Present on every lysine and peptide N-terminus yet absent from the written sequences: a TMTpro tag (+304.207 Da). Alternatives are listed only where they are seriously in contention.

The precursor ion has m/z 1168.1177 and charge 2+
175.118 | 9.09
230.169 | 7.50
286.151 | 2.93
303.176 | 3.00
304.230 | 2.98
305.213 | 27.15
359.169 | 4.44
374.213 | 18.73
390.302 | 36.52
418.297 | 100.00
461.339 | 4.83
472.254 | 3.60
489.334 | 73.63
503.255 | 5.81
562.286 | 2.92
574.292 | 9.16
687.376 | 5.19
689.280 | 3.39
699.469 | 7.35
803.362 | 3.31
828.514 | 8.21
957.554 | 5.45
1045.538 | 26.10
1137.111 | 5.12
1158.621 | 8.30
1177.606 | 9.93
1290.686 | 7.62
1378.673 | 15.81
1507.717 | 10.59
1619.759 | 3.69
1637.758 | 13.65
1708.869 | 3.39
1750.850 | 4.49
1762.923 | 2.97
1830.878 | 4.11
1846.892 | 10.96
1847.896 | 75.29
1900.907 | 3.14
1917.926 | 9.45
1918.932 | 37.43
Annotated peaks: 175.118 = y1; 286.151 = y2-NH3; 303.176 = y2; 305.213 = tag ion; 359.169 = internal PFN; 374.213 = y3; 390.302 = a1; 418.297 = b1; 461.339 = a2; 472.254 = internal LPFN; 489.334 = b2; 503.255 = y4; 574.292 = y5; 687.376 = y6; 689.280 = internal PLEEGM(+31.99); 699.469 = b4; 828.514 = b5; 957.554 = b6; 1045.538 = y9; 1158.621 = y10; 1177.606 = b8; 1290.686 = b9; 1378.673 = y12; 1507.717 = y13; 1846.892 = y16; 1900.907 = y17-NH3; 1917.926 = y17
Top hit: IAPLEEGM(+31.99)LPFNLAEAQR
Match confidence: 90%
Molecular formula: C97[13C]7H168N24[15N]2O32S
Calculated mass: 2334.2214 Da
Precursor mass error: -0.2 ppm
Matched intensity: 72%
Bonds covered: 13 of 17
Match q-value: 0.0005
From protein: Electrogenic aspartate/glutamate antiporter SLC25A13, mitochondrial (Slc25a13, Q9QXX4)
Residues: 293-310
Taxon: Mus musculus

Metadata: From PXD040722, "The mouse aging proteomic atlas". Species of origin: Mus musculus. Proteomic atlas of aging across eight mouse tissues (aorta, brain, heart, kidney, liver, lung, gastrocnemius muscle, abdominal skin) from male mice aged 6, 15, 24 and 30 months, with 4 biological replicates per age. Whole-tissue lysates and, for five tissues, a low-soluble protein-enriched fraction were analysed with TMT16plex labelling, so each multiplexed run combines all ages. Protein digestion was performed with trypsin. Run on Orbitrap Fusion Lumos.